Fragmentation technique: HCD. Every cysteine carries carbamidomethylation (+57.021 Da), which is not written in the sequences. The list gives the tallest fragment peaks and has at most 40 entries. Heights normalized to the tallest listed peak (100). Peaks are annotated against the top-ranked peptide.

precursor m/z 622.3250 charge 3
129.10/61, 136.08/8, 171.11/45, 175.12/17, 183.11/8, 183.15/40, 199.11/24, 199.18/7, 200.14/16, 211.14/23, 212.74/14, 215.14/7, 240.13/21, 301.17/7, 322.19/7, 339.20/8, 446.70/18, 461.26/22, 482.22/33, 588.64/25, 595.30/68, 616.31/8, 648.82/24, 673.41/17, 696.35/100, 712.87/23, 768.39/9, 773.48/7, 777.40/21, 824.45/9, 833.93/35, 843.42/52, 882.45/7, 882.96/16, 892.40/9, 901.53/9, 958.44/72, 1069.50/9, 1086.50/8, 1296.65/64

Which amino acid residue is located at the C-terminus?
R, arginine.

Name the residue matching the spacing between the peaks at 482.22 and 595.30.
The match is leucine or isoleucine (L/I): gap 113.08, residue mass 113.08.

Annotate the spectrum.
175.12 → y1+
322.19 → y2+
482.22 → y3+
595.30 → y4+
696.35 → y5+
843.42 → y6+
958.44 → y7+
1086.50 → y8+
1296.65 → y10+
648.82 → y10++
712.87 → y11++
777.40 → y12++
833.93 → y13++
882.45 → y14++
588.64 → y14+++
199.11 → b2+
768.39 → y12-H2O++
171.11 → a2+
183.15 → int. PL-CO
211.14 → int. PL
215.14 → int. TL
339.20 → int. PLQ

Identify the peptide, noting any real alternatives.
- TPLEKPLQN[Deamidated]FTLCFR (prob. 0.98)